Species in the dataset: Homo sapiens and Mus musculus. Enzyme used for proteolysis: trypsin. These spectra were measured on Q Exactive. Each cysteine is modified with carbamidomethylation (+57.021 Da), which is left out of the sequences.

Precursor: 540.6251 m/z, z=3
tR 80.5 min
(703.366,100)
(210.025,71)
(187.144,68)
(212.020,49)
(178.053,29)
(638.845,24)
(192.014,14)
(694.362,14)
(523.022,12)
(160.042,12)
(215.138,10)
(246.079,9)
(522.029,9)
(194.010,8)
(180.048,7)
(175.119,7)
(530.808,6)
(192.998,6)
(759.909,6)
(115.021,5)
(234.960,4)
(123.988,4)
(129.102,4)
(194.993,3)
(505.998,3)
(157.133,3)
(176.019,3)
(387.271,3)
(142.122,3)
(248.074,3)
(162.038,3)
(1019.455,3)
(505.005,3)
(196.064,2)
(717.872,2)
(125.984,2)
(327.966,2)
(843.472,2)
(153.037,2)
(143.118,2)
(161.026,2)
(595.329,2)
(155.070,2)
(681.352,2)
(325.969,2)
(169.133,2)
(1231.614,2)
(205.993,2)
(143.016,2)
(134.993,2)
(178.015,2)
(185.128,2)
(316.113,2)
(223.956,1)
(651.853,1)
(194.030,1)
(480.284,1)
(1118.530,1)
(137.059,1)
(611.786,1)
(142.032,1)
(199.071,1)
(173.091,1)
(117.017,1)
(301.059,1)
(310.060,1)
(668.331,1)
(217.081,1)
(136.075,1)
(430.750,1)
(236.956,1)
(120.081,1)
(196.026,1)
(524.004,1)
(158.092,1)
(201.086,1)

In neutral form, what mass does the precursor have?
Result 1618.853 Da; calc: (m/z − 1.00728) × 3.

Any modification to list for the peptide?
None.

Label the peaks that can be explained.
175.119 is y1 +R, 387.271 is y3 +VL, 430.750 is y7^2+, 480.284 is y8^2+ +V, 530.808 is y9^2+ +T, 595.329 is y10^2+ +E, 638.845 is y11^2+ +S, 703.366 is y12^2+ +E, 759.909 is y13^2+ +I, 215.138 is b2 +TI, 158.092 is y1-NH3, 843.472 is y7-NH3, 694.362 is y12-H2O^2+, 187.144 is a2, 199.071 is int. ES-H2O, 217.081 is int. ES

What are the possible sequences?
{"TIESETVRTSEVLR": "99%"}

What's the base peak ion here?
m/z 703.366 is due to y12^2+, that is, the last 12 residues (ESETVRTSEVLR), charge 2+.

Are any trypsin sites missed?
Count: 1. Location: after R8.

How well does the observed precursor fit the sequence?
Calculated m/z 540.6248 implies an error of +0.5 ppm.

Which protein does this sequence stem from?
Mitochondrial import inner membrane translocase subunit TIM44 (TIMM44, O43615, Homo sapiens), residues 106 to 119.